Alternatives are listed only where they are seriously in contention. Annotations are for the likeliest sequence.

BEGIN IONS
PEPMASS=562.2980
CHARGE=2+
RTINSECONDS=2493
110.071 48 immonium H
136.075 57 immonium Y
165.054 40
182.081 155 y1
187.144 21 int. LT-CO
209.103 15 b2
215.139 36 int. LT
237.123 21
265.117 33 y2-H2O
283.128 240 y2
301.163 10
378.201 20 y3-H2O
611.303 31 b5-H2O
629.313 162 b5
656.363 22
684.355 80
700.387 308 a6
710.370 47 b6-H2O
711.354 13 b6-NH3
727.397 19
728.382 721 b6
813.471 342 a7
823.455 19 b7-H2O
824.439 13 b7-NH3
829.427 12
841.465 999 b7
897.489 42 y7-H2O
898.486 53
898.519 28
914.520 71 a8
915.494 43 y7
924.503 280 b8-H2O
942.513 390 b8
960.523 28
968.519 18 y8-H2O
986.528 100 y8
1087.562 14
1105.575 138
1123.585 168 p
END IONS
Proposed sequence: HARYTVLTY
Confidence: high, 99%
Modifications: none; Monoisotopic mass: 1122.5822 Da; Matched intensity: 90%; Bonds covered: 6 of 8; Order not shown by the fragments: R3-T5

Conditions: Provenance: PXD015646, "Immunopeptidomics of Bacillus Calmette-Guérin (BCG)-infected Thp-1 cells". Recorded for this sample: organism: Homo sapiens infected with Mycobacterium bovis BCG; strain: THP-1; material: macrophage-like cells (PMA-differentiated); treatment: infection with BCG-GFP; extract: HLA class I-bound peptides (W6/32 immunoprecipitation); fraction: pooled odd HPLC fractions. Proteolytic digestion was not part of the sample preparation. Spectra were acquired on Orbitrap Fusion Lumos.